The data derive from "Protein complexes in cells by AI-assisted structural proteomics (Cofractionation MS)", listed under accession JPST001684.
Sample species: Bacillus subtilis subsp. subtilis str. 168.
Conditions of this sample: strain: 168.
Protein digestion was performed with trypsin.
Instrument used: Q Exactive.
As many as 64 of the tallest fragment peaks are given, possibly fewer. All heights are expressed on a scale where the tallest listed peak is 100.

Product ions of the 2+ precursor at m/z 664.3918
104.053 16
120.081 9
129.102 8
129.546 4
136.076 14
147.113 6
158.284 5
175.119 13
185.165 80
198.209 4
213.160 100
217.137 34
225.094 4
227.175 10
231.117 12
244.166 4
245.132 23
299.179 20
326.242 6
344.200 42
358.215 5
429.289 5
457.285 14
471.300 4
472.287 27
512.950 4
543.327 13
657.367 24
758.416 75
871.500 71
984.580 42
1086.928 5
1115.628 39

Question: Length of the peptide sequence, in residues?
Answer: Its length is 12 residues.

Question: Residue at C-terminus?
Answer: Arginine, written R.

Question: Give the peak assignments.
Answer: y1 +R 175.12, y4 +PSI 472.29, y5 +A 543.33, y6 +N 657.37, y7 +T 758.42, y8 +L 871.50, y9 +L 984.58, y10 +M 1115.63, b2 +LV 213.16, b3 +M 344.20, b4 +L 457.29, a2 185.17, a4 429.29, internal ML-28 217.14, internal LL 227.18, internal VM 231.12, internal ML 245.13, internal MLL 358.22, imm M 104.05

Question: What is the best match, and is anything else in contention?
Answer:
1) LVMLLTNAPSIR, 99%

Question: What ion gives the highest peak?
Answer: m/z: 213.160 | Ion: b2 | Description: the first 2 residues (LV), charge 1+

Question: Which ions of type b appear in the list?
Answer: b2, b3 and b4.

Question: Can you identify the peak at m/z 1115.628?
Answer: m/z 1115.628 represents y10, namely the last 10 residues (MLLTNAPSIR), charge 1+.

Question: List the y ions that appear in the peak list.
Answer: y1, y4, y5, y6, y7, y8, y9 and y10.